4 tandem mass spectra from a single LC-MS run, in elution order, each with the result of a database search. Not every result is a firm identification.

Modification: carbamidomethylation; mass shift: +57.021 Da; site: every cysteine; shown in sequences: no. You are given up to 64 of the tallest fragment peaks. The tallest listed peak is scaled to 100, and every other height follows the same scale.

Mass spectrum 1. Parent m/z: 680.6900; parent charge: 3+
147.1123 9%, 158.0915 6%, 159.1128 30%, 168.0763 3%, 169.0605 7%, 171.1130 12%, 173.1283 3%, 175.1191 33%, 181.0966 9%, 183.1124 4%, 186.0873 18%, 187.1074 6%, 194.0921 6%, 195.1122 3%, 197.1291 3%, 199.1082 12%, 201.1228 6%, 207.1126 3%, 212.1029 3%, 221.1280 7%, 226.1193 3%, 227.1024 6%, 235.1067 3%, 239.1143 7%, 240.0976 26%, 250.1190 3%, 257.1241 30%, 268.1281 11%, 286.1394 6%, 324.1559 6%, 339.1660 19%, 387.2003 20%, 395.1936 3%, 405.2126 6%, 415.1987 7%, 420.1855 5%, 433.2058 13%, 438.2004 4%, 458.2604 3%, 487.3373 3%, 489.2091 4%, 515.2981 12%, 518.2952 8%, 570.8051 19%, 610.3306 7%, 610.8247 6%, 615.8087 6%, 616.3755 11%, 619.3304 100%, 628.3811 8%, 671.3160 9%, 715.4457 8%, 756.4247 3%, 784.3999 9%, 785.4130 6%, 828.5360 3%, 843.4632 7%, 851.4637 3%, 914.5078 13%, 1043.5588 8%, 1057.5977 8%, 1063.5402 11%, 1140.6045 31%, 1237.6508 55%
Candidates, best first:
- QGAPTSFLPPEASQLKPDR selected as M+1 (prob. 0.90)
Molecular formula: C90H143N25O29
Monoisotopic mass: 2038.0484 Da
Peak assignments: 175.1191: y1, 387.2003: y3, 515.2981: y4, 628.3811: y5, 756.4247: y6, 843.4632: y7, 914.5078: y8, 1043.5588: y9, 1140.6045: y10, 570.8051: y10++, 1237.6508: y11, 619.3304: y11++, 186.0873: b2, 257.1241: b3, 610.3306: y11-H2O++, 610.8247: y11-NH3++, 168.0763: b2-H2O, 169.0605: b2-NH3, 239.1143: b3-H2O, 240.0976: b3-NH3, 438.2004: b5-NH3, 671.3160: b7-H2O, 784.3999: b8-H2O, 158.0915: a2, 171.1130: PT-CO internal, 181.0966: PT-H2O internal, 195.1122: PP internal, 199.1082: PT internal, 207.1126: SF-CO internal, 226.1193: GAP internal, 227.1024: PE internal, 235.1067: SF internal, 268.1281: PTS-H2O internal, 286.1394: PTS internal, 324.1559: PPE internal, 395.1936: PPEA internal, 433.2058: PTSF internal

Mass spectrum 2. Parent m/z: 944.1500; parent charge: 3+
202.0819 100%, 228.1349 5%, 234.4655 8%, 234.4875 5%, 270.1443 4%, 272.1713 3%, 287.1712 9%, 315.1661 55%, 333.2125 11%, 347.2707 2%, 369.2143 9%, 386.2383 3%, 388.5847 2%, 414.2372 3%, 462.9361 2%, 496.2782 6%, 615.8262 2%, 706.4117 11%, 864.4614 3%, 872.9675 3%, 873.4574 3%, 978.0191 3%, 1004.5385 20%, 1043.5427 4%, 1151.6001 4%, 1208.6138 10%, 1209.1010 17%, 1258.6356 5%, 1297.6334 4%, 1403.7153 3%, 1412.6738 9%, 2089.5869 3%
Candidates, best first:
- SNLVDN[+0.9840]TNQVEVLQRDPNSPLYSVK (prob. 0.70)
- SNLVDNTN[+0.9840]QVEVLQRDPNSPLYSVK (prob. 0.10)
- SNLVDNTNQ[+0.9840]VEVLQRDPNSPLYSVK (prob. 0.05)
Peak assignments for the first candidate: 333.2125: y3, 496.2782: y4, 706.4117: y6, 1004.5385: y9, 1403.7153: y12, 872.9675: y15++, 1043.5427: y18++, 1151.6001: y20++, 1209.1010: y21++, 1258.6356: y22++, 202.0819: b2, 315.1661: b3, 414.2372: b4, 864.4614: y15-NH3++, 978.0191: y17-NH3++, 287.1712: a3, 386.2383: a4, 228.1349: NL internal

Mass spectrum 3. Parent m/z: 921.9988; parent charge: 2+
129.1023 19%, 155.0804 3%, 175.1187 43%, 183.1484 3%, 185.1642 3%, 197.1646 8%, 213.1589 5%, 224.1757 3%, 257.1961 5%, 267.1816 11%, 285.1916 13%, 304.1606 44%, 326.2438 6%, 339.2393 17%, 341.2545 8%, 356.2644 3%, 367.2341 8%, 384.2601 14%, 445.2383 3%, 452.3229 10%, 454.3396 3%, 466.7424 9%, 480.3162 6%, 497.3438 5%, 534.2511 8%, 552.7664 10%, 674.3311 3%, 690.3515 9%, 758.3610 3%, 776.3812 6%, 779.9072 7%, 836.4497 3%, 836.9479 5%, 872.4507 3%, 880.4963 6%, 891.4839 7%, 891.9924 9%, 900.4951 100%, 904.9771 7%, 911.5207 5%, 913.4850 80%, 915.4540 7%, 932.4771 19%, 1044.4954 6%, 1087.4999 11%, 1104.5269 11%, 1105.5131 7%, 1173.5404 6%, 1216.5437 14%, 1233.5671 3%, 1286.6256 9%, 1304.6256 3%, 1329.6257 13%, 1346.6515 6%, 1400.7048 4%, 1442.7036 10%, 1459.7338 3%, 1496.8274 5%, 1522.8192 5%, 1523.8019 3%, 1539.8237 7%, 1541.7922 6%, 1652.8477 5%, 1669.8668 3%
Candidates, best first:
- [+43.0058]-KLVIIEGDLERTEER (prob. 0.99)
Molecular formula: C78H135N23O28
Monoisotopic mass: 1841.9847 Da
Mass error: -0.9 ppm
Peak assignments: 175.1187: y1, 304.1606: y2, 534.2511: y4, 690.3515: y5, 932.4771: y7, 466.7424: y7++, 1104.5269: y9, 552.7664: y9++, 1233.5671: y10, 1346.6515: y11, 1459.7338: y12, 779.9072: y13++, 836.4497: y14++, 285.1916: b2, 384.2601: b3, 497.3438: b4, 911.5207: b8, 1539.8237: b13, 915.4540: y7-NH3, 1087.4999: y9-NH3, 1216.5437: y10-NH3, 1329.6257: y11-NH3, 1442.7036: y12-NH3, 267.1816: b2-H2O, 367.2341: b3-NH3, 480.3162: b4-NH3, 1522.8192: b13-NH3, 257.1961: a2, 356.2644: a3, 913.4850: p-NH3++, 185.1642: LV-CO internal, 213.1589: LV internal, 326.2438: LVI internal, 836.9479: y14++ 13C

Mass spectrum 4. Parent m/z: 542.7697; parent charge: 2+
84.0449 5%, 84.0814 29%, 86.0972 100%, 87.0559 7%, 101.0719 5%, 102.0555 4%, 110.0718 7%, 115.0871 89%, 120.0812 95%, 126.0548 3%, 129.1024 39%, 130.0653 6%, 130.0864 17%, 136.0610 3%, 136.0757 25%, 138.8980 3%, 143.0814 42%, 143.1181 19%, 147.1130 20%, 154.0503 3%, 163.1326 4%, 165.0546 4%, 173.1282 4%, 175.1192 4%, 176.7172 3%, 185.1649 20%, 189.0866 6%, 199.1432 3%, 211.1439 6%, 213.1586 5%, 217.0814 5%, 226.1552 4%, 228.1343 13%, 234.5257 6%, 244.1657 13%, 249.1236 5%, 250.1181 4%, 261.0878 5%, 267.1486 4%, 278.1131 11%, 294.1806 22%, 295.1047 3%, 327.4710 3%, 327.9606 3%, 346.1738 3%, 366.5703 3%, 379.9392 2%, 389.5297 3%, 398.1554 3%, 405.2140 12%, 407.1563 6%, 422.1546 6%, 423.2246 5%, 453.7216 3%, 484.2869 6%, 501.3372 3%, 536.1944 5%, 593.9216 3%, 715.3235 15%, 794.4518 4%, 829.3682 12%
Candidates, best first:
- [+43.0058]-VINYEEFK (prob. 0.99)
Molecular formula: C50H73N11O16
Monoisotopic mass: 1083.5237 Da
Mass error: +1.1 ppm
Peak assignments: 147.1130: y1, 294.1806: y2, 423.2246: y3, 715.3235: y5, 829.3682: y6, 143.0814: b1, 129.1024: y1-H2O, 130.0864: y1-NH3, 405.2140: y3-H2O, 115.0871: a1, 228.1343: IN internal, 250.1181: NY-CO internal, 278.1131: NY internal, 407.1563: NYE internal, 422.1546: YEE internal, 536.1944: NYEE internal, 84.0449: E-H2O immonium, 84.0814: K-NH3 immonium, 86.0972: L/I immonium, 87.0559: N immonium, 102.0555: E immonium, 120.0812: F immonium, 136.0757: Y immonium

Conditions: Biological source: Homo sapiens. Recorded for this sample: material: lung tissue; clinical group: adjacent non-tumor lung; method: label-free LC-MS/MS, Q Exactive, basic reversed-phase fractionation; fraction: bRPLC fraction 08. Digested with trypsin. Fragmented using HCD.